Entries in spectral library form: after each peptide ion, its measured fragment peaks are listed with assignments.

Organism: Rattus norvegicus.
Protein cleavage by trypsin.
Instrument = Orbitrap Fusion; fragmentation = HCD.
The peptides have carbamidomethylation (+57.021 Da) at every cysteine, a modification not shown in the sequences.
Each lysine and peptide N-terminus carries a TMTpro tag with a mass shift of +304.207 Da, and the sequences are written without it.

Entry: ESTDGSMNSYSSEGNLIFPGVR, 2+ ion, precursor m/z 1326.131
138.0549 <77>
173.4983 <999>
173.5031 <222>
175.1191 <354> <y1>
230.1703 <355>
232.1770 <78>
233.1804 <140>
258.5467 <60>
264.9943 <68>
285.2421 <61>
305.2147 <248> <cleaved tag>
310.8869 <61>
314.6432 <65>
373.5171 <67>
406.2621 <261> <a1>
410.6656 <62>
411.2352 <417> <y4-NH3>
428.2617 <842> <y4>
434.2571 <818> <b1>
451.3193 <88>
493.2932 <111> <a2>
499.0078 <68>
503.8246 <62>
521.2897 <202> <b2>
558.3032 <201> <y5-NH3>
575.3300 <594> <y5>
598.2664 <63>
622.3368 <113> <b3>
648.3887 <73>
676.3814 <84>
688.4125 <125> <y6>
736.3604 <70>
737.3636 <704> <b4>
738.3331 <74>
794.3843 <149> <b5>
801.4973 <120> <y7>
847.4908 <79>
863.4058 <106> <b6-H2O>
881.4181 <185> <b6>
899.5179 <86>
932.1677 <73>
972.5610 <354> <y9>
1012.4532 <107> <b7>
1033.0286 <61>
1101.6030 <82> <y10>
1126.5022 <146> <b8>
1127.5022 <147> <b8 iso1>
1145.2522 <68>
1188.6322 <159> <y11>
1213.5242 <85> <b9>
1275.6714 <92> <y12>
1276.6711 <189>
1300.1613 <82>
1317.6313 <127>
1376.5929 <90> <b10>
1438.7314 <117> <y13>
1495.3705 <72>
1525.7632 <87> <y14>
1640.8102 <95>
1691.5555 <75>
1764.3025 <65>
1771.8834 <68>
1914.8986 <124> <y18>
1915.9023 <380>
Assignment confidence: 99%

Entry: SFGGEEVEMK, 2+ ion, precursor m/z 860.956
120.0810 <57> <F immonium>
136.0758 <60>
173.4980 <562>
173.5028 <194>
175.1189 <138>
179.1697 <64>
230.1702 <803>
232.1768 <181>
233.1802 <348>
238.0822 <60>
272.1716 <65>
305.2145 <558> <cleaved tag>
311.1345 <60>
348.2562 <124>
353.1975 <64>
364.2520 <105> <a1>
374.2356 <116>
388.2880 <169>
392.2465 <722> <b1>
420.2418 <67>
434.2559 <72>
436.2365 <157>
451.3200 <999> <y1>
511.3199 <166> <a2>
521.3051 <107> <b2-H2O>
538.3525 <98>
539.3151 <228> <b2>
582.3602 <632> <y2>
596.3372 <230> <b3>
620.3572 <141>
653.3582 <115> <b4>
693.3928 <88> <y3-H2O>
696.3510 <59>
710.3411 <74>
711.4037 <443> <y3>
754.4072 <150> <a5>
774.4244 <323>
782.3996 <357> <b5>
810.4720 <238> <y4>
817.4057 <144>
851.9491 <176> <p-H2O(2+)>
883.4499 <119> <a6>
911.4428 <758> <b6>
939.5143 <144> <y5>
982.5184 <79> <a7>
1010.5117 <389> <b7>
1100.5226 <137>
1101.5271 <159>
1111.5632 <82> <a8>
1125.5771 <70> <y7>
1139.5531 <537> <b8>
1182.5996 <120> <y8>
1242.6067 <59> <a9>
1270.5936 <153> <b9>
1329.6639 <120> <y9>
1416.6960 <68>
1488.7224 <58>
1542.7676 <66>
1546.7684 <61>
1559.7664 <229>
1560.7683 <436>
1563.7811 <281>
1564.7819 <339>
1565.7839 <482>
Assignment confidence: 99%

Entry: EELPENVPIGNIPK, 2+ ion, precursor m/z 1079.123
173.5018 <75>
183.1491 <39> <internal LP-CO>
211.1441 <22> <internal LP>
227.1025 <30> <internal PE>
230.1700 <90>
232.1770 <22>
233.1802 <42>
248.1937 <16>
305.2142 <87> <cleaved tag>
337.1871 <15>
341.1454 <80> <internal PEN>
354.2132 <29>
365.1816 <13>
382.2083 <101> <internal PIGN>
388.2880 <41>
404.2828 <15>
406.2618 <32> <a1>
412.2188 <31>
418.2981 <14>
434.2567 <184> <b1>
440.2135 <46> <internal PENV>
450.2702 <14>
451.3197 <103> <y1>
452.2825 <44>
461.3043 <14>
467.2971 <49>
481.2762 <12>
495.2922 <68> <internal PIGNI>
530.3621 <14> <y2-H2O>
535.3044 <74> <a2>
547.3698 <29>
548.3723 <999> <y2>
551.3513 <12>
558.2979 <15>
563.2993 <391> <b2>
648.3881 <110> <a3>
658.3718 <19> <b3-H2O>
661.4561 <45> <y3>
675.3806 <14>
676.3831 <444> <b3>
680.3939 <25>
773.4353 <14> <b4>
775.4998 <19> <y4>
832.5197 <88> <y5>
874.4828 <15> <a5>
902.4778 <50> <b5>
934.4984 <22>
935.5015 <25>
988.5266 <33> <a6>
999.5092 <14>
1015.5430 <25>
1016.5208 <173> <b6>
1026.6317 <16>
1042.6562 <165> <y7>
1048.0497 <19>
1071.1110 <19>
1086.5898 <13>
1087.5938 <47> <a7>
1098.5806 <13>
1115.5884 <169> <b7>
1116.5917 <179> <b7 iso1>
1326.7329 <15>
1482.8629 <24>
1497.7905 <23>
Assignment confidence: 99%